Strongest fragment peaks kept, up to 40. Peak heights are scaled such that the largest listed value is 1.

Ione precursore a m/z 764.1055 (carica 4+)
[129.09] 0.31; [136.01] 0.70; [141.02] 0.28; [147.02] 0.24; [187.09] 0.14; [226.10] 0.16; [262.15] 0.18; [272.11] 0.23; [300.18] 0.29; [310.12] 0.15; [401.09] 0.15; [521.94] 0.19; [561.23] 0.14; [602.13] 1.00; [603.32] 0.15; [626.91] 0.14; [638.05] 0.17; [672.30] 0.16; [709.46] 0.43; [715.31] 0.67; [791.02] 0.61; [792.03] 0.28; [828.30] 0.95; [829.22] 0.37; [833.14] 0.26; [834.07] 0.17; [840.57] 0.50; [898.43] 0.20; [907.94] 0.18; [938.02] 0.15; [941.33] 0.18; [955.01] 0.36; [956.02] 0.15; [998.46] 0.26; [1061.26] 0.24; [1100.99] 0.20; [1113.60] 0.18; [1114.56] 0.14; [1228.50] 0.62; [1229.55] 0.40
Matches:
1) FTQTMMIYENDVYYYRPGLTDAAYK, probable
PTMs: none; Molecular formula: C140H201N31O42S2; Cleavages seen: 8 of 24; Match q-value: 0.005; Neutral mass: 3052.393 Da; Order taken from the database: F1-I7, Y8-E9, Y14-A23
Fragment ions:
y1: 147.02
y2: 310.12
y12^2+: 709.46
y13^2+: 791.02
y14^2+: 840.57
y15^2+: 898.43
y16^2+: 955.01
y18^2+: 1100.99
y1-H2O: 129.09
b8-H2O: 998.46
Imm-Y: 136.01

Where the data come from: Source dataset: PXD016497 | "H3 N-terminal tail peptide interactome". Origin (species): Xenopus laevis. Experimental condition: material: egg extract; extract: biotinylated H3.3 N-terminal tail peptide pull-down, streptavidin beads. The protein sample was treated with trypsin for digestion. The fragmentation method was HCD, and the measurements were made on Orbitrap Fusion. Fragments were measured at unit resolution, so match them within 0.5 m/z.